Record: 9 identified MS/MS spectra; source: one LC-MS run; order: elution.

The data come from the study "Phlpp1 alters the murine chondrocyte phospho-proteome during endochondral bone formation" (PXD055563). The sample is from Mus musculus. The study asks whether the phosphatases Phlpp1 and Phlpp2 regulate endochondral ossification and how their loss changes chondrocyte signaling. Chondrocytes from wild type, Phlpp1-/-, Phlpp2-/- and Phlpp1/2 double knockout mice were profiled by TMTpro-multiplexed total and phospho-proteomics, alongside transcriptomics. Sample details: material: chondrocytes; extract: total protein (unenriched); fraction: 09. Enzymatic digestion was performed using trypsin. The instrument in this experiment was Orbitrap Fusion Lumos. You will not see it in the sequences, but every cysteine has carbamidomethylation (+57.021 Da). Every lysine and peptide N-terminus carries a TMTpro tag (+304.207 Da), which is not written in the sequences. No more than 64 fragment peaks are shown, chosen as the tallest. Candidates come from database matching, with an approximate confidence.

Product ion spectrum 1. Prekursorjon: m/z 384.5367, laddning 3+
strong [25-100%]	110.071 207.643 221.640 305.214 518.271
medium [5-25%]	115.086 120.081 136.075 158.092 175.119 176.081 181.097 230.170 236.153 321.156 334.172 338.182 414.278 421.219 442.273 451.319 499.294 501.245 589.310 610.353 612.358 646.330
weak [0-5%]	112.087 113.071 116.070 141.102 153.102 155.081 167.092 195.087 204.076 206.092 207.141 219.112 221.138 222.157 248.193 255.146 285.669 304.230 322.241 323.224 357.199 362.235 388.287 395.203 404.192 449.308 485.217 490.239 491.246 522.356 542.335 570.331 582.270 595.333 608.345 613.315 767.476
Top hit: HGAPM[+15.9949]YR
Reliability: 99%
Competing matches: none
Chemical formula: C44[13C]7H79N13[15N]2O13S | Calculated monoisotopic mass: 1150.5878 Da | Matched intensity: 53% | Protein's organism: Mus musculus | Measured neutral mass: 1150.588 Da
Matched peaks: Imm-H (110.071); Imm-R-NH3 (112.087); Imm-Y (136.075); y1-NH3 (158.092); y1 (175.119); b1^2 (221.640); b3^2 (285.669); whole tag (305.214); y2-NH3 (321.156); y2 (338.182); a1 (414.278); y3-CH4SO (421.219); b1 (442.273); y3 (485.217); b2 (499.294); y4-CH4SO (518.271); a3 (542.335); b3 (570.331); y4 (582.270); y5-CH4SO (589.310); y6-CH4SO (646.330)

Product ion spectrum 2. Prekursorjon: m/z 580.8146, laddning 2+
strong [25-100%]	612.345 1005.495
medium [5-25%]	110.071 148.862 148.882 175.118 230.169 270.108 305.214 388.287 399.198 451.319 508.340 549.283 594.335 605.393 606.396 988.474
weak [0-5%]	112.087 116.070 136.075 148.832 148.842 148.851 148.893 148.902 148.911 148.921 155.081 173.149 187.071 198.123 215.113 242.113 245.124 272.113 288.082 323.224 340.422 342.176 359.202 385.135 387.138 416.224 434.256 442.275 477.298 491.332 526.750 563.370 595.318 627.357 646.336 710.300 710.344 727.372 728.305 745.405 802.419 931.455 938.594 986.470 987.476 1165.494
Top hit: EDPVGPSR
Reliability: 98%
Competing matches: none
Chemical formula: C43[13C]7H82N12[15N]2O17 | Calculated monoisotopic mass: 1159.6158 Da | Matched intensity: 49% | Protein's organism: Mus musculus | Measured neutral mass: 1159.615 Da
Matched peaks: Imm-R-NH3 (112.087); int GP (155.081); y1 (175.118); int GPS (242.113); y2-NH3 (245.124); whole tag (305.214); y3-NH3 (342.176); y3 (359.202); y4-NH3 (399.198); y4 (416.224); b1 (434.256); b2 (549.283); y6-H2O (594.335); y6-NH3 (595.318); y6 (612.345); b3 (646.336); y7-NH3 (710.344); y7 (727.372); b4 (745.405); b5 (802.419)

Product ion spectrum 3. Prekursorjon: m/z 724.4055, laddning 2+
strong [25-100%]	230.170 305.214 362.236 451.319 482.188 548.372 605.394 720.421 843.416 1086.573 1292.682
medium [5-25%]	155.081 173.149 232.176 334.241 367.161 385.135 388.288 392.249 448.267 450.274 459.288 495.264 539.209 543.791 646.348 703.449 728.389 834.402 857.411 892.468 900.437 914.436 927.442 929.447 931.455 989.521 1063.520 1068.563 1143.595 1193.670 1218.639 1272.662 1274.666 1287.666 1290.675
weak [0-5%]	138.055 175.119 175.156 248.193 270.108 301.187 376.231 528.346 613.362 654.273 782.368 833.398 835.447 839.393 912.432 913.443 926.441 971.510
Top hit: GPPGDDGPK
Reliability: 99%
Competing matches: none
Chemical formula: C51[13C]14H104N12[15N]4O20 | Calculated monoisotopic mass: 1446.7964 Da | Matched intensity: 62% | Measured neutral mass: 1446.796 Da
Matched peaks: int PG (155.081); int PGD (270.108); whole tag (305.214); a1 (334.241); b1 (362.236); int PPGD (367.161); int PGDD (385.135); y1 (451.319); b2 (459.288); int PPGDD (482.188); y7^2 (495.264); a3 (528.346); int PPGDDG (539.209); y8^2 (543.791); y2 (548.372); y3 (605.394); b4 (613.362); y4 (720.421); b5 (728.389); y5 (835.447); b6 (843.416); y6 (892.468); b7 (900.437); y7-H2O (971.510); y7 (989.521); y8-H2O (1068.563); y8 (1086.573)

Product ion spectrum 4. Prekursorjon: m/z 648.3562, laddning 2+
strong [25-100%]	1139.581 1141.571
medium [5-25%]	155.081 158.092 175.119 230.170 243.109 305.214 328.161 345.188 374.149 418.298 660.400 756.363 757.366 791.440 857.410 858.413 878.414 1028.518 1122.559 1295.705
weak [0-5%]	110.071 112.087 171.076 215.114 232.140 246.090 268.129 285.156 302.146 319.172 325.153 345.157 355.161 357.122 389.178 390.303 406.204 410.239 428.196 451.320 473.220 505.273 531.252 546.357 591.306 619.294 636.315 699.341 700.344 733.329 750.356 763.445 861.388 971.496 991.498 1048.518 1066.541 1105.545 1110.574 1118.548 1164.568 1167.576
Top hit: IQNMVSSGR
Reliability: 99%
Competing matches: none
Chemical formula: C47[13C]7H95N15[15N]2O17S | Calculated monoisotopic mass: 1294.6988 Da | Matched intensity: 30% | Protein's organism: Mus musculus | Measured neutral mass: 1294.698 Da
Matched peaks: Imm-R-NH3 (112.087); y1-NH3 (158.092); y1 (175.119); y2-NH3 (215.114); y2 (232.140); y3-NH3 (302.146); whole tag (305.214); y3 (319.172); int NMV (345.157); int QNM (374.149); y4-NH3 (389.178); a1 (390.303); y4 (406.204); b1 (418.298); int QNMV (473.220); y5 (505.273); b2 (546.357); y6 (636.315); b3 (660.400); y7-NH3 (733.329); y7 (750.356); a4 (763.445); b4 (791.440); y8-NH3 (861.388); y8 (878.414); precursor (1295.705)

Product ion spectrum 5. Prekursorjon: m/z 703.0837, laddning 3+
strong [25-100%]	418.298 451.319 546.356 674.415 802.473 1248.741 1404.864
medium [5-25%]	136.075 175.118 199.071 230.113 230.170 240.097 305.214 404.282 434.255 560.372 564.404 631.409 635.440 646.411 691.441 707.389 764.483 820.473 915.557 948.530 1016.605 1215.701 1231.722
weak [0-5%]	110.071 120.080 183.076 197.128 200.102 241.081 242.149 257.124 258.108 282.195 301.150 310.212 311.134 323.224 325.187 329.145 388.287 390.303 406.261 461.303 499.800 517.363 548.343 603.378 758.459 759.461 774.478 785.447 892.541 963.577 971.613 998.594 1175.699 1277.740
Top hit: LQQQLTQAQEALK
Reliability: 99%
Competing matches: none
Chemical formula: C80[13C]14H161N21[15N]4O28 | Calculated monoisotopic mass: 2106.2294 Da | Matched intensity: 50% | Protein's organism: Mus musculus | Measured neutral mass: 2106.229 Da
Matched peaks: int QA (200.102); int TQ (230.113); int QE-H2O (240.097); int QL (242.149); int QQ (257.124); int QE (258.108); int TQA (301.150); whole tag (305.214); int AQE-H2O (311.134); int AQE (329.145); a1 (390.303); b1 (418.298); y1 (451.319); b2 (546.356); y2 (564.404); y3 (635.440); b3 (674.415); y4 (764.483); a4 (774.478); b4-NH3 (785.447); b4 (802.473); y5 (892.541); b5 (915.557); y6 (963.577); b6-H2O (998.594); b6 (1016.605); b8 (1215.701)

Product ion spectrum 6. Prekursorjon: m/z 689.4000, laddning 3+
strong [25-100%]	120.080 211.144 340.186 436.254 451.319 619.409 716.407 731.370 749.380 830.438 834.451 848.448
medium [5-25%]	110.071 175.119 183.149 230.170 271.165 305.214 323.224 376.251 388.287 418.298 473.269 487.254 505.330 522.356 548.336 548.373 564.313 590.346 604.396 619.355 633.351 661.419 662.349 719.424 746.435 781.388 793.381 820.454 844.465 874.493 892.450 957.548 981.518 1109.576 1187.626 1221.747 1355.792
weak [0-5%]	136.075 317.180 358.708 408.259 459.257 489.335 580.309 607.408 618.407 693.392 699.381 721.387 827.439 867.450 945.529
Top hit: MPESVPLEFIPAK
Reliability: 99%
Competing matches: none
Chemical formula: C84[13C]14H158N16[15N]4O25S | Calculated monoisotopic mass: 2065.1779 Da | Matched intensity: 59% | Protein's organism: Mus musculus | Measured neutral mass: 2065.178 Da
Matched peaks: Imm-F (120.080); int PL-CO (183.149); int PL (211.144); whole tag (305.214); int PLE (340.186); a1 (408.259); b1 (436.254); y1 (451.319); int PLEF (487.254); y2-NH3 (505.330); y2 (522.356); y3 (619.409); b3 (662.349); a4 (721.387); b4-H2O (731.370); b4 (749.380); a5 (820.454); b5-H2O (830.438); b5 (848.448); b8 (1187.626)

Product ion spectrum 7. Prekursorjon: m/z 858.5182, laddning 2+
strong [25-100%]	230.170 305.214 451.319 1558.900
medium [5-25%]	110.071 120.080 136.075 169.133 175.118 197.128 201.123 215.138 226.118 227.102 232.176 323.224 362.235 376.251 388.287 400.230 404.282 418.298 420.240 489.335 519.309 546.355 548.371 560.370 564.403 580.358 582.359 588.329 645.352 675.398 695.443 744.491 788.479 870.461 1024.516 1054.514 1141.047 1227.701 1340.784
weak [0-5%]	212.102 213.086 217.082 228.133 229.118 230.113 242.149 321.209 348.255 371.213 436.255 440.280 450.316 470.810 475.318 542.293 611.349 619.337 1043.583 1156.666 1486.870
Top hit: AIALATLQIINDR
Reliability: 90%
Competing matches: none
Chemical formula: C70[13C]7H135N19[15N]2O22 | Calculated monoisotopic mass: 1715.0266 Da | Matched intensity: 17% | Protein's organism: Mus musculus | Measured neutral mass: 1715.022 Da
Matched peaks: y1 (175.118); whole tag (305.214); a1 (348.255); b1 (376.251); y7^2 (436.255); b2 (489.335); b3 (560.370); b5 (744.491); y9 (1043.583); y10 (1156.666); y11 (1227.701); y12 (1340.784)

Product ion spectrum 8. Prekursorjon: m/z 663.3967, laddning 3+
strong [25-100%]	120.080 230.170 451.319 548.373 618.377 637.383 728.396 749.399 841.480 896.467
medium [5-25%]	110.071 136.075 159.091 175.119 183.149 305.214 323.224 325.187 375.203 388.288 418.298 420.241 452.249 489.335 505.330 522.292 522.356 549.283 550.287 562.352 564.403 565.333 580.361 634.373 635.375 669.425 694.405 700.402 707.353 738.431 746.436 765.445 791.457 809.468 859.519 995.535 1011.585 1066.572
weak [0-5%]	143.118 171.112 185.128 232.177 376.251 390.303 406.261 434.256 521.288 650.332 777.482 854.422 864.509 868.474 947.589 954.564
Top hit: M[+15.9949]LYLIGLGLGDAK
Reliability: 99%
Competing matches: none
Chemical formula: C79[13C]14H156N16[15N]4O24S | Calculated monoisotopic mass: 1987.1673 Da | Matched intensity: 34% | Protein's organism: Mus musculus | Measured neutral mass: 1987.168 Da
Matched peaks: Imm-Y (136.075); whole tag (305.214); y1 (451.319); b1 (452.249); y2-NH3 (505.330); y2 (522.356); b2 (565.333); y3 (637.383); y4 (694.405); a3 (700.402); b3 (728.396); b4-CH4SO (777.482); b4 (841.480); y6 (864.509); b6-CH4SO (947.589); b5 (954.564); b6 (1011.585)

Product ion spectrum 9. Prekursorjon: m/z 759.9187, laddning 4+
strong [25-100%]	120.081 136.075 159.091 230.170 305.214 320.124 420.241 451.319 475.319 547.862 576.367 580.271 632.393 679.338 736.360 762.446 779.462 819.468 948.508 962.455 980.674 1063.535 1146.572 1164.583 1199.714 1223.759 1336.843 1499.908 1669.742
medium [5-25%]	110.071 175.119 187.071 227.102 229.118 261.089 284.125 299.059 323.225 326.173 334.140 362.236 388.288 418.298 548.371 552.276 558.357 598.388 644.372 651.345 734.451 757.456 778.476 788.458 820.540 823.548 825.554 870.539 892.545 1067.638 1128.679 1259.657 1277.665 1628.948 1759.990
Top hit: GITWGEDTLMEYLENPKK
Reliability: 99%
Competing matches: none
Chemical formula: C119[13C]21H221N25[15N]6O40S | Calculated monoisotopic mass: 3035.6459 Da | Matched intensity: 51% | Protein's organism: Mus musculus | Measured neutral mass: 3035.646 Da
Matched peaks: Imm-Y (136.075); Imm-W (159.091); int GE (187.071); int ME (261.089); whole tag (305.214); b1 (362.236); y1 (451.319); b2 (475.319); y4^2 (547.862); a3 (548.371); b3-H2O (558.357); b3 (576.367); a4 (734.451); b4 (762.446); b5 (819.468); b6 (948.508); y3 (980.674); b7 (1063.535); b8-H2O (1146.572); b8 (1164.583); y5 (1223.759); b9-H2O (1259.657); b9 (1277.665); y6 (1336.843); y7 (1499.908); y8 (1628.948); y9 (1759.990)